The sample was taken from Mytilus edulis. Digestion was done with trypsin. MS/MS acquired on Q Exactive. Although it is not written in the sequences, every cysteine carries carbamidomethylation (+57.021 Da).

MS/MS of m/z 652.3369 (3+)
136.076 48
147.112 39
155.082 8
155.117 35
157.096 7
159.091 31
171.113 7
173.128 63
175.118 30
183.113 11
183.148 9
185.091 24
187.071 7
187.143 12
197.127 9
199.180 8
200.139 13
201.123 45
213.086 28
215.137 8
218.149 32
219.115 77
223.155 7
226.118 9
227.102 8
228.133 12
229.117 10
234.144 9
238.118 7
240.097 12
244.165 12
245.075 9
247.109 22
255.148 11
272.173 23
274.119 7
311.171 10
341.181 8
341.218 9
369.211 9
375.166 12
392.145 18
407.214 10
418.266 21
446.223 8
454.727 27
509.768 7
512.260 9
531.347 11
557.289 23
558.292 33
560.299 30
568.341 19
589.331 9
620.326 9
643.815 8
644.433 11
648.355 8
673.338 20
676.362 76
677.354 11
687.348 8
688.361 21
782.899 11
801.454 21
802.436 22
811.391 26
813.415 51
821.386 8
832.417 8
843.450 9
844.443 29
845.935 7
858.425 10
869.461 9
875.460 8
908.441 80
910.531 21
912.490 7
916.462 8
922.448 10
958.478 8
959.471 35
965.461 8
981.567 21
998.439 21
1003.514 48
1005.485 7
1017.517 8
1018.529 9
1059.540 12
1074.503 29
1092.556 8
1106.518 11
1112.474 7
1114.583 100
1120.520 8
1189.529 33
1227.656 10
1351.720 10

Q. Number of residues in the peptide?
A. It has 18 residues.

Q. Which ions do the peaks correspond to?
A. y1 147.11; b2-CH4SO 183.11; y2-H2O 200.14; y2-NH3 201.12; y2 218.15; a2 219.12; b2 247.11; b3-CH4SO 311.17; b3 375.17; y4 418.27; y5 531.35; y6 644.43; y13^2+ 676.36; y16-H2O^2+ 845.94; y8 910.53; y9 981.57; y13 1351.72

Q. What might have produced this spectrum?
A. M[+15.9949]VQQTGPSEAEHLLSIAK
Probability: 0.99

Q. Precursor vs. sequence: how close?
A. Error +3.0 ppm vs. calculated m/z 652.3349.

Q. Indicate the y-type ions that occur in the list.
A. y1, y2, y4, y5, y6, y8, y9 and y13.